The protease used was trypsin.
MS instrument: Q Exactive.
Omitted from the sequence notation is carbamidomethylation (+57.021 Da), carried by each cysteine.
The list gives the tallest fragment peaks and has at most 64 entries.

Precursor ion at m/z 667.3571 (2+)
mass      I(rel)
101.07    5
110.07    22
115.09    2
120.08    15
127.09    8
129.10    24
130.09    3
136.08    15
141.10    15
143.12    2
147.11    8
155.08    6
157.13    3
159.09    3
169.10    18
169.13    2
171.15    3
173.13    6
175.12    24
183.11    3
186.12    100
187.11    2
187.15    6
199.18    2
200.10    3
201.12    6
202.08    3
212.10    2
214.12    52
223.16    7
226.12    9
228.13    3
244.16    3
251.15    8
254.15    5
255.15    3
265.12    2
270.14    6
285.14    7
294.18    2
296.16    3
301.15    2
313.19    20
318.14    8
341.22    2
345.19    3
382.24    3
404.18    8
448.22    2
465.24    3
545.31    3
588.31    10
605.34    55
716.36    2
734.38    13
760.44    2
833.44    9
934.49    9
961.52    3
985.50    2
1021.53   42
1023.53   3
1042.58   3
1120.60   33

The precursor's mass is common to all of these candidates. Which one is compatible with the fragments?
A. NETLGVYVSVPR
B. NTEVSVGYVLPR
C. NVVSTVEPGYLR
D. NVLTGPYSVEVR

Choose C, NVVSTVEPGYLR.

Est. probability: 99%
Ions assigned: int(PG-CO) (127.09) | immonium Y (136.08) | int(PG) (155.08) | int(VS-H2O) (169.10) | int(TV-CO) (173.13) | y1 (175.12) | int(TV-H2O) (183.11) | a2 (186.12) | int(VS) (187.11) | int(TV) (201.12) | b2 (214.12) | b3-NH3 (296.16) | b3 (313.19) | int(PGY) (318.14) | y5-NH3 (588.31) | y5 (605.34) | y6-H2O (716.36) | y6 (734.38) | y7 (833.44) | y8 (934.49) | y9 (1021.53) | y10 (1120.60)